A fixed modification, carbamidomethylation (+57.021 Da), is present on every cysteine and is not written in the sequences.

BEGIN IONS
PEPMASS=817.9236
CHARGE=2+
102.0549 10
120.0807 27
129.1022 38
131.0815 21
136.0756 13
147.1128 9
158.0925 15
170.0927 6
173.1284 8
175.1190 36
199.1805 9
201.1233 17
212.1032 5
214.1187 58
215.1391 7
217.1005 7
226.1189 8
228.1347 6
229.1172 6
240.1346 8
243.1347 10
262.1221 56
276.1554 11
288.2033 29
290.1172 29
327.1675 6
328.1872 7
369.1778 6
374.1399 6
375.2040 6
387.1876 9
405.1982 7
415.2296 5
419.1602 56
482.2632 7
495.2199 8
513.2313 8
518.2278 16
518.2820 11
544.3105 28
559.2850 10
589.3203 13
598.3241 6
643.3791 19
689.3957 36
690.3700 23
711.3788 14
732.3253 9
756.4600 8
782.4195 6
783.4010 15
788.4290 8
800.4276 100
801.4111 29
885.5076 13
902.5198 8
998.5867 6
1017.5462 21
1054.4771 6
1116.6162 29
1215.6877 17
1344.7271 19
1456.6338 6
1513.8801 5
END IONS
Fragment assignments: y1 +K 147.1128; y2 +E 276.1554; y3 +E 405.1982; y4 +I 518.2820; y5 +A 589.3203; y6 +T 690.3700; y8 +LV 902.5198; y9 +D 1017.5462; y10 +V 1116.6162; y11 +V 1215.6877; y12 +E 1344.7271; y1-H2O 129.1022; y3-H2O 387.1876; imm E 102.0549
Best candidate: (ac)-TM(ox)EVVDLVTAIEEK [good]
Modifications: acetylation on the N-terminus and oxidation on M2
Molecular formula: C70H119N15O27S
Monoisotopic mass: 1633.8121 Da
Precursor error: +12.6 ppm
Backbone bonds with an ion: 11 of 13
Residues the ladder does not order: T1-M2, L7-V8

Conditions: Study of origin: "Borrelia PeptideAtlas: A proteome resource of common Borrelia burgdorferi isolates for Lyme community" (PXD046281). The biological source of the sample is Borreliella burgdorferi. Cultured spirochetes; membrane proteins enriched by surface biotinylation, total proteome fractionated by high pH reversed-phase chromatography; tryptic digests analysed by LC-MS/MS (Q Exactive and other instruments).